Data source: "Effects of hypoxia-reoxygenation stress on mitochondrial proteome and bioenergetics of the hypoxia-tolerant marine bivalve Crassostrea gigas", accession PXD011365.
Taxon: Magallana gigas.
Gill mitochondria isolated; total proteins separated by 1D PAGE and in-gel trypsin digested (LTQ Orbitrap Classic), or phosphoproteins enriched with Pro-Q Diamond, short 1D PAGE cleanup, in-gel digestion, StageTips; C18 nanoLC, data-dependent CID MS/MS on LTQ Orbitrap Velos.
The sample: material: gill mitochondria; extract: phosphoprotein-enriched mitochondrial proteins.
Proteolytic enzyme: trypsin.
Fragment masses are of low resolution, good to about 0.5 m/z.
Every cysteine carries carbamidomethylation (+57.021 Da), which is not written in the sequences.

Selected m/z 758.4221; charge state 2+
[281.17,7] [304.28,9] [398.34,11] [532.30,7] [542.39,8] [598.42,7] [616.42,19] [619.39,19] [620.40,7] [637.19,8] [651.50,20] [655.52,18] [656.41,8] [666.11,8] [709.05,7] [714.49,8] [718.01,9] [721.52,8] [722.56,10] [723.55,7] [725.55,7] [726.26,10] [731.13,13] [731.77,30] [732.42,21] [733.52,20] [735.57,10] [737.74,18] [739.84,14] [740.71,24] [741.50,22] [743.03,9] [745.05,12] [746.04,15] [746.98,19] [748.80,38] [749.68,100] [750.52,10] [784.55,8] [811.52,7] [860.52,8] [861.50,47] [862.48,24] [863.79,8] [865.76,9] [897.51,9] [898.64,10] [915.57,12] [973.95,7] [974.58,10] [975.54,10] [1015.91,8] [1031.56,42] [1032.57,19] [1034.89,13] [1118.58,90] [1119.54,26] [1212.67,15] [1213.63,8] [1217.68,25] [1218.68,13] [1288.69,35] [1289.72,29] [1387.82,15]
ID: KVAVSGIELSVEER
Probability correct: 0.99
Could also be: none in contention
PTMs: none
Chemical formula: C65H114N18O23
Theoretical neutral mass: 1514.8304 Da
Precursor mass error: -0.5 ppm
Explained intensity: 58%
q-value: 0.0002
Source protein: 14-3-3 protein epsilon (CGI_10024268, K1R5F2)
Protein positions: 29-42
Taxon: Magallana gigas
Measured neutral mass: 1514.830 Da
Fragment ions:
[281.17,7][b3-H2O] [304.28,9][y2] [398.34,11][b4] [532.30,7][y4] [542.39,8][b6] [598.42,7][?] [616.42,19][?] [619.39,19][y5] [620.40,7][y5 M+1] [637.19,8][?] [651.50,20][?] [655.52,18][b7] [656.41,8][b7 M+1] [666.11,8][?] [709.05,7][?] [714.49,8][y6-H2O] [718.01,9][?] [721.52,8][?] [722.56,10][?] [723.55,7][?] [725.55,7][?] [726.26,10][?] [731.13,13][?] [731.77,30][?] [732.42,21][y6] [733.52,20][?] [735.57,10][?] [737.74,18][?] [739.84,14][?] [740.71,24][?] [741.50,22][?] [743.03,9][?] [745.05,12][?] [746.04,15][?] [746.98,19][?] [748.80,38][?] [749.68,100][precursor-H2O^2] [750.52,10][?] [784.55,8][b8] [811.52,7][?] [860.52,8][?] [861.50,47][y7] [862.48,24][y7 M+1] [863.79,8][?] [865.76,9][?] [897.51,9][b9] [898.64,10][?] [915.57,12][?] [973.95,7][?] [974.58,10][y8] [975.54,10][?] [1015.91,8][?] [1031.56,42][y9] [1032.57,19][y9 M+1] [1034.89,13][?] [1118.58,90][y10] [1119.54,26][y10 M+1] [1212.67,15][b12] [1213.63,8][b12 M+1] [1217.68,25][y11] [1218.68,13][y11 M+1] [1288.69,35][y12] [1289.72,29][y12 M+1] [1387.82,15][y13]